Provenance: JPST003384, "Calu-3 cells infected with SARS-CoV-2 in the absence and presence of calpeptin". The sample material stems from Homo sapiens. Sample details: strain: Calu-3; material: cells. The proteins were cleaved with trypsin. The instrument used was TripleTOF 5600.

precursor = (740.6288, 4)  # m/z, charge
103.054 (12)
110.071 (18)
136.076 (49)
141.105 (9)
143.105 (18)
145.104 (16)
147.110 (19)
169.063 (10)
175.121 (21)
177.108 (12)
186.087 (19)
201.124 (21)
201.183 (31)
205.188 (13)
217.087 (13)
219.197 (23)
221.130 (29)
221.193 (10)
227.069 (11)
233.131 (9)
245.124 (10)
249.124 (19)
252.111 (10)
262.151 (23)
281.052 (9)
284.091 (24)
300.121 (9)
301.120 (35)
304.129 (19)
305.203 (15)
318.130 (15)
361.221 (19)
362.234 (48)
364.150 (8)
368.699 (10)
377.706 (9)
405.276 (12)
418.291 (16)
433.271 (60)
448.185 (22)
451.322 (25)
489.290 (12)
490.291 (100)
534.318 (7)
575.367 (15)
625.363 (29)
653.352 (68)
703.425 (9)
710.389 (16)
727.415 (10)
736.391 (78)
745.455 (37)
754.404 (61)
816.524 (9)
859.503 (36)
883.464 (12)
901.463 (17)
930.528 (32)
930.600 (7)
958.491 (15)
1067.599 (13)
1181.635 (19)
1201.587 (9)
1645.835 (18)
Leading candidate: [iTRAQ8plex]-GAGYTFGQDISETFNHANGLTLVSR (confidence 99%)
Modified residues: an iTRAQ 8-plex tag on the N-terminus; Chemical formula: C123[13C]7H199N36[15N]O42; Matched intensity: 67%; Bonds covered: 17 of 24; Precursor neutral mass: 2958.486 Da; Residues the ladder does not order: Q8-D9, S11-F14, G19-L22
Ion assignments: [(175.121, "y1 +R"), (262.151, "y2 +S"), (361.221, "y3 +V"), (745.455, "y7"), (859.503, "y8 +N"), (930.528, "y9 +A"), (1067.599, "y10 +H"), (1181.635, "y11 +N"), (1645.835, "y15"), (362.234, "b1 +[iTRAQ8plex]-G"), (433.271, "b2 +A"), (490.291, "b3 +G"), (653.352, "b4 +Y"), (754.404, "b5 +T"), (901.463, "b6 +F"), (958.491, "b7 +G"), (1201.587, "b9 +QD"), (245.124, "y2-NH3"), (736.391, "b5-H2O"), (883.464, "b6-H2O"), (405.276, "a2"), (625.363, "a4"), (186.087, "int(GQ)"), (201.124, "int(IS)"), (221.130, "int(TF-CO)"), (249.124, "int(TF)"), (252.111, "int(NH)"), (300.121, "int(SET-H2O)"), (318.130, "int(SET)"), (448.185, "int(FGQD)"), (110.071, "immonium H"), (136.076, "immonium Y")]